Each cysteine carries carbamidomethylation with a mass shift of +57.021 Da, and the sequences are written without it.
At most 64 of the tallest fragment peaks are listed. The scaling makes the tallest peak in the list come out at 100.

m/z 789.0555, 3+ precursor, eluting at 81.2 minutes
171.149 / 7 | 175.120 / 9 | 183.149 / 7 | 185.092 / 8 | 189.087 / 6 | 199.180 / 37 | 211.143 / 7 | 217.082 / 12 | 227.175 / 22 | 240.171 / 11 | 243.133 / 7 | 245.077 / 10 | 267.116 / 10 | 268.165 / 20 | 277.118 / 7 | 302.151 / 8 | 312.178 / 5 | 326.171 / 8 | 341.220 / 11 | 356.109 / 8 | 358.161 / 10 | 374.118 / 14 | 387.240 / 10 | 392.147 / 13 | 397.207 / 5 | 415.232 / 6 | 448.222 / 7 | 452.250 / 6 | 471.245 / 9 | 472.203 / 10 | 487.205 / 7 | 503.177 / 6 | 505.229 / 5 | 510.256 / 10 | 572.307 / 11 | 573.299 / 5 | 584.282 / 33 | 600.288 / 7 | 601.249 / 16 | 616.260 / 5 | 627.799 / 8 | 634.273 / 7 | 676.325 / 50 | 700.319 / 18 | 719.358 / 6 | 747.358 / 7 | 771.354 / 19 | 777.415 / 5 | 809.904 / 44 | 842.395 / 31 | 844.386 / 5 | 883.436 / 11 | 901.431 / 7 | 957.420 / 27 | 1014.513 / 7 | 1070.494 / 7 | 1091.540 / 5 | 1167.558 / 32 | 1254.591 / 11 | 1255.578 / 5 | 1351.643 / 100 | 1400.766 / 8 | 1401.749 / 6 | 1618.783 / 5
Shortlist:
- LLQ[Deamidated]DEFPGIPSPLDAAVECHR (0.95)
PTMs: deamidation on Q3
Molecular formula: C104H161N27O34S
Calculated mass: 2364.1420 Da
Mass error: +1.1 ppm
Explained intensity: 81%
Bonds covered: 15 of 20
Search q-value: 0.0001
Protein's organism: Homo sapiens
Order not shown by the fragments: Q3-D4, P7-G8, P12-L13, E18-C19
Annotation: 175.120 -> y1+; 312.178 -> y2+; 601.249 -> y4+; 700.319 -> y5+; 771.354 -> y6+; 842.395 -> y7+; 957.420 -> y8+; 1167.558 -> y10+; 584.282 -> y10++; 1254.591 -> y11+; 627.799 -> y11++; 1351.643 -> y12+; 676.325 -> y12++; 809.904 -> y15++; 883.436 -> y16++; 227.175 -> b2+; 471.245 -> b4+; 600.288 -> b5+; 747.358 -> b6+; 901.431 -> b8+; 1014.513 -> b9+; 199.180 -> a2+; 719.358 -> a6+; 183.149 -> int IP-CO; 185.092 -> int PS; 211.143 -> int IP; 217.082 -> int Q[Deamidated]D-CO; 243.133 -> int LQ[Deamidated]; 245.077 -> int Q[Deamidated]D; 268.165 -> int PGI; 277.118 -> int EF; 302.151 -> int FPG; 326.171 -> int PLD; 356.109 -> int Q[Deamidated]DE-H2O; 358.161 -> int LQ[Deamidated]D; 374.118 -> int Q[Deamidated]DE; 392.147 -> int DEF; 397.207 -> int PLDA; 415.232 -> int FPGI; 452.250 -> int PGIPS; 487.205 -> int LQ[Deamidated]DE; 510.256 -> int PSPLD

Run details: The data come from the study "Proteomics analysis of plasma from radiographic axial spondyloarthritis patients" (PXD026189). Source organism: Homo sapiens. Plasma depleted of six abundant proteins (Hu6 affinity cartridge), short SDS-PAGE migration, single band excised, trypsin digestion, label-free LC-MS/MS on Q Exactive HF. Recorded for this sample: material: depleted plasma; treatment: adalimumab; clinical group: axial spondyloarthritis, non-responder. Digested with trypsin. The instrument in this experiment was Q Exactive HF.